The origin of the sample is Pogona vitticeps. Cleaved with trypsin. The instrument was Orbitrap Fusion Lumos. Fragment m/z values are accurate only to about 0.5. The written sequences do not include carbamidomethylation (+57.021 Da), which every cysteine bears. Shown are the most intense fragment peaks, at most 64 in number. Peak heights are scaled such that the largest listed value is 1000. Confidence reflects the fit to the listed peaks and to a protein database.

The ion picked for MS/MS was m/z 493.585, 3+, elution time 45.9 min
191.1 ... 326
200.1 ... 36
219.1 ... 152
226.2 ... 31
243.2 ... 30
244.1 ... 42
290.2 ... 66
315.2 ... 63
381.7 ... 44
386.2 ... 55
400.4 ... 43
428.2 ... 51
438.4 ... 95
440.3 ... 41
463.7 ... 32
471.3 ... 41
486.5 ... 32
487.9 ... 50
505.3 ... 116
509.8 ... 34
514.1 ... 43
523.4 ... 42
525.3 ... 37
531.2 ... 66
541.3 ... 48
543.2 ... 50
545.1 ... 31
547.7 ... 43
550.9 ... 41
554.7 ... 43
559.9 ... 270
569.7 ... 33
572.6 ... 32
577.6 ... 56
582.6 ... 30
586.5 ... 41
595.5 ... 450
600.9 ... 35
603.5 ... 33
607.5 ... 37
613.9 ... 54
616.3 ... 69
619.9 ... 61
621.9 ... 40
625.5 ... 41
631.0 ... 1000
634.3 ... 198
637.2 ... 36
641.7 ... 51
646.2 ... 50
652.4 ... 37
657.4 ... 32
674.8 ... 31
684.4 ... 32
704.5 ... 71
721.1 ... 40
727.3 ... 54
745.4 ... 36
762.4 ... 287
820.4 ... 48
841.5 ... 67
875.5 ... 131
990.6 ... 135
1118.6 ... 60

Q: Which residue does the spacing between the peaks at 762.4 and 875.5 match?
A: A gap of 113.1 fits leucine or isoleucine (L/I), residue mass 113.1.

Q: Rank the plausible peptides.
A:
  AFAAGADIKEMQAR (prob. 0.99)

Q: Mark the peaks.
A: a2 = 191.1, b2 = 219.1, b3 = 290.2, y7++ = 438.4, b6-H2O = 471.3, y4 = 505.3, y10++ = 559.9, y11++ = 595.5, y5-H2O = 616.3, y12++ = 631.0, y5 = 634.3, y13++ = 704.5, y6-NH3 = 745.4, y6 = 762.4, y7 = 875.5, y8 = 990.6, y10 = 1118.6

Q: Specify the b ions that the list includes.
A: b2 and b3.

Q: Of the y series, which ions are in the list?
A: y4, y5, y6, y7, y8, y10, y11, y12 and y13.